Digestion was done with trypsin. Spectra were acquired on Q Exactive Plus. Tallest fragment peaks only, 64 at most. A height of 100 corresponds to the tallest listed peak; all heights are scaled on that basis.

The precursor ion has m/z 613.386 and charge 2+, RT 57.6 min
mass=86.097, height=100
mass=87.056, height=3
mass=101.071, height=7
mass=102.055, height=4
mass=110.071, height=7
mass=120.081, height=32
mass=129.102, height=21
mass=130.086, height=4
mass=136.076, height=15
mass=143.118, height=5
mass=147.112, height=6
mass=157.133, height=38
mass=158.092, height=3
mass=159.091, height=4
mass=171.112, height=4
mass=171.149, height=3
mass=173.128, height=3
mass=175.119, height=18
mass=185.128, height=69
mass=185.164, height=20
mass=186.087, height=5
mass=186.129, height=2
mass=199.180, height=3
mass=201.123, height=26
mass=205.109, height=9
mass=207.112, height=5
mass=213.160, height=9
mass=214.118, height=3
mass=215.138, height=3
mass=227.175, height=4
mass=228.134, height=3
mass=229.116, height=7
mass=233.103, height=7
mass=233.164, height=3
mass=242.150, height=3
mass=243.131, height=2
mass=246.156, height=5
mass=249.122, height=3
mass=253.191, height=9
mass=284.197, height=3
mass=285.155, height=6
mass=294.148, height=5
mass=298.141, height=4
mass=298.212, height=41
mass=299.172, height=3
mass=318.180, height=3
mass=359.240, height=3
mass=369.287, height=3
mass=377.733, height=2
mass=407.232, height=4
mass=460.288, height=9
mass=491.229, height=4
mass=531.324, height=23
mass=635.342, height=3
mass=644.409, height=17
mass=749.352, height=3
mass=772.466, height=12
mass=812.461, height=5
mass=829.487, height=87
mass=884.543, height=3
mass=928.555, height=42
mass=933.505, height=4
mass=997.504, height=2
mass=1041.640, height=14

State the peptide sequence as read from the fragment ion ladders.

At charge 2+, a precursor m/z of 613.386 gives a neutral mass of 1224.757 Da.

y series, C-terminal end first, starting from the mass of water plus a proton (19.018):
y1 175.119: +156.101 = R
y2 246.156: +71.037 = A
y3 359.240: +113.084 = L/I
y4 460.288: +101.048 = T
y5 531.324: +71.036 = A
y6 644.409: +113.085 = L/I
y7 772.466: +128.057 = Q
y8 829.487: +57.021 = G
y9 928.555: +99.068 = V
y10 1041.640: +113.085 = L/I
Step from the final y ion to the whole peptide (MH+): 184.12 = perhaps A + L/I (order unknown)

Starting from a proton (1.007), the b series reads from the N-terminus:
b2 185.128: +184.121 = perhaps A + L/I (order unknown)
b3 298.212: +113.084 = L/I

These singly charged ions give only part of the sequence: (184.121 Da)LVGQLATLAR. Read L as L or I.

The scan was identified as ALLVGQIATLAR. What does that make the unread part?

AL accounts for the 184.121 gap (calc. 184.121).
Calculated mass 1224.755 Da; observed 1224.757 Da.

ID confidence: confident, 99%
Peak labels: imm. L/I at 86.097, imm. Q at 101.071, a2 at 157.133, y1-NH3 at 158.092, y1 at 175.119, b2 at 185.128, internal LV-CO at 185.164, internal GQ at 186.087, b2 M+1 at 186.129, internal LL-CO at 199.180, internal LV at 213.160, internal TL at 215.138, internal LL at 227.175, internal QI at 242.150, y2 at 246.156, internal VGQ at 285.155, b3 at 298.212, internal GQI at 299.172, y3 at 359.240, y7-H2O²⁺ at 377.733, y4 at 460.288, y5 at 531.324, y6 at 644.409, y7 at 772.466, y8-NH3 at 812.461, y8 at 829.487, y9 at 928.555, y10 at 1041.640